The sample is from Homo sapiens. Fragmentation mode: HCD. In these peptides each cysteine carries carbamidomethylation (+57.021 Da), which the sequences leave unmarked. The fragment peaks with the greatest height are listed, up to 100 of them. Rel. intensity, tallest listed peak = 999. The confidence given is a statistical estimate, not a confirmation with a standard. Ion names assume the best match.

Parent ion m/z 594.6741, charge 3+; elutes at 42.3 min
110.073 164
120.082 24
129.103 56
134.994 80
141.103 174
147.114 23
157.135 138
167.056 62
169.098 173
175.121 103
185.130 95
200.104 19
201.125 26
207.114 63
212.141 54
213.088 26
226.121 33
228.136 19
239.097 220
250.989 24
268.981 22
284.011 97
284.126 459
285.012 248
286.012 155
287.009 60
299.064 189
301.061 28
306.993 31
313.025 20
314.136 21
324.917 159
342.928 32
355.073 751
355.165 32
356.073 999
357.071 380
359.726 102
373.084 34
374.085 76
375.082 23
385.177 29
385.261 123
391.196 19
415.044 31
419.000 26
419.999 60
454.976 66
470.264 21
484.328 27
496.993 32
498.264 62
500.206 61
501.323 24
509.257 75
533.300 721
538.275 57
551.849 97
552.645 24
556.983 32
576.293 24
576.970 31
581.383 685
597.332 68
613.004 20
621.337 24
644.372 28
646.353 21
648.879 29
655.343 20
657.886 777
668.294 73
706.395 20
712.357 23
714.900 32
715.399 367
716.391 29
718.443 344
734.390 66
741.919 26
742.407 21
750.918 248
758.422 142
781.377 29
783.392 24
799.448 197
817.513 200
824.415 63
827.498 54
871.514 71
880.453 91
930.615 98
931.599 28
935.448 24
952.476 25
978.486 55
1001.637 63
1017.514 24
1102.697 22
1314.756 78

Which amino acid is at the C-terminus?
Arginine, written R.

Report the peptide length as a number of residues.
It contains 17 residues.

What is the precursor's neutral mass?
Mass (neutral) 1781.000 Da, computed as (m/z − 1.00728) × 3.

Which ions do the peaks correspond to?
175.121 is y(1); 385.261 is y(3); 484.328 is y(4); 581.383 is y(5); 718.443 is y(6); 359.726 is y(6)(2+); 817.513 is y(7); 1001.637 is y(9); 501.323 is y(9)(2+); 1102.697 is y(10); 551.849 is y(10)(2+); 1314.756 is y(12); 657.886 is y(12)(2+); 715.399 is y(13)(2+); 750.918 is y(14)(2+); 799.448 is y(15)(2+); 533.300 is y(15)(3+); 556.983 is y(16)(3+); 185.130 is b(2); 781.377 is b(8); 648.879 is y(12)-H2O(2+); 706.395 is y(13)-H2O(2+); 741.919 is y(14)-H2O(2+); 742.407 is y(14)-NH3(2+); 157.135 is a(2); 284.126 is internal PAD; 314.136 is internal PDT; 355.165 is internal APAD; 385.177 is internal PDTA; 498.264 is internal PDTAI; 597.332 is internal PDTAIV; 110.073 is Imm-H

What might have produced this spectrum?
IAPADPDTAIVHPVPIR [99%]